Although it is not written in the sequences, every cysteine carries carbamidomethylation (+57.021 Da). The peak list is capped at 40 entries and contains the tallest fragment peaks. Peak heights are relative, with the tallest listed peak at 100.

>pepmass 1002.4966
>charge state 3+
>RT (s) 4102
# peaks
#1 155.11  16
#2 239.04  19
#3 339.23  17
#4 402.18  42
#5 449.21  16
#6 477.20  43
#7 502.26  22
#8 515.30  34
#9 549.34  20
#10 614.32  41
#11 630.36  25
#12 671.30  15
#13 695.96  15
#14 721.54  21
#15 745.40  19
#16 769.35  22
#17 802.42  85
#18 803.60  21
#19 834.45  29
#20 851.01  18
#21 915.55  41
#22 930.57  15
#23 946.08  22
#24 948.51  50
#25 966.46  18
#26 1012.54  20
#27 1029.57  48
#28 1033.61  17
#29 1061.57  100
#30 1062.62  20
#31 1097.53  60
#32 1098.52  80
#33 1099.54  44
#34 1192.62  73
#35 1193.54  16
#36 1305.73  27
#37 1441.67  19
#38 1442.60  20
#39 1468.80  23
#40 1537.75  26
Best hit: THYIVGYNLPSYEYLYNLGDQYALK[Label:13C(6)15N(2)] (very strong, 99%)
PTMs: a heavy SILAC label on K25
Formula: C136[13C]6H201N29[15N]2O41
Calculated mass: 3004.4738 Da
Mass error: -1.9 ppm
Share of listed intensity explained: 70%
Backbone bonds with an ion: 19 of 24
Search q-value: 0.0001
Protein: Dolichyl-diphosphooligosaccharide--protein glycosyltransferase subunit 1 (RPN1, P04843)
Position in protein: 328-352
Neutral mass: 3004.468 Da
Stretches of unproven order: T1-H2, P10-E13, A23-L24
Peak labels: y1 at 155.11, b2 at 239.04, y3 at 339.23, b3 at 402.18, y4 at 502.26, b4 at 515.30, b5 at 614.32, y5 at 630.36, b6 at 671.30, b12-H2O^2+ at 695.96, y6 at 745.40, b13^2+ at 769.35, y7 at 802.42, y7 M+1 at 803.60, b7 at 834.45, b14^2+ at 851.01, y8 at 915.55, b8 at 948.51, y9-NH3 at 1012.54, y9 at 1029.57, a9 at 1033.61, b9 at 1061.57, b9 M+1 at 1062.62, y10 at 1192.62, y10 M+1 at 1193.54, y11 at 1305.73, y12 at 1468.80, b13 at 1537.75

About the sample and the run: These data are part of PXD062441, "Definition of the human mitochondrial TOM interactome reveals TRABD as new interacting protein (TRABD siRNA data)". The sample is from Homo sapiens. Proteolytic enzyme: trypsin. MS instrument: Orbitrap Ascend | fragmentation: HCD. Fragment masses are of low resolution, good to about 0.5 m/z.